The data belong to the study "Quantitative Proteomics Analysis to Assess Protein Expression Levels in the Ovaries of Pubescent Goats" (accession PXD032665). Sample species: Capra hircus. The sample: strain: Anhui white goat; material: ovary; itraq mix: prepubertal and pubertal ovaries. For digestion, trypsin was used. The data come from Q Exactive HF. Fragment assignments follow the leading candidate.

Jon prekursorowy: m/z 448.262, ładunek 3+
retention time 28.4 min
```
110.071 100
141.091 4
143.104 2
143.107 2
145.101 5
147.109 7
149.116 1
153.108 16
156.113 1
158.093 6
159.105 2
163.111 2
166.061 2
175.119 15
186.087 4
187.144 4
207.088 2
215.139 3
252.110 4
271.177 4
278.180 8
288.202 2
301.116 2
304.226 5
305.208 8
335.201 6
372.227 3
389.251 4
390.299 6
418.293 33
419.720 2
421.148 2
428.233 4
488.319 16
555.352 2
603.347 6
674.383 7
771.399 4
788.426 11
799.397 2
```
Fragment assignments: 175.119: y1 +R, 288.202: y2 +L, 389.251: y3 +T, 488.319: y4 +V, 603.347: y5 +D, 674.383: y6 +A, 788.426: y7 +N, 418.293: b1 +[iTRAQ8plex]-I, 555.352: b2 +H, 278.180: b2²⁺, 335.201: b3²⁺ +N, 428.233: b5²⁺ +AD, 158.093: y1-NH3, 271.177: y2-NH3, 372.227: y3-NH3, 771.399: y7-NH3, 419.720: b5-NH3²⁺, 390.299: a1, 186.087: NA internal, 187.144: TL-CO internal, 215.139: TL internal, 252.110: HN internal, 301.116: NAD internal, 110.071: H immonium
Assignment: [iTRAQ8plex]-IHNADVTLR (very strong, 99%)
Mods: an iTRAQ 8-plex tag on the N-terminus
Backbone bonds with an ion: 8 of 8
Measured neutral mass: 1341.764 Da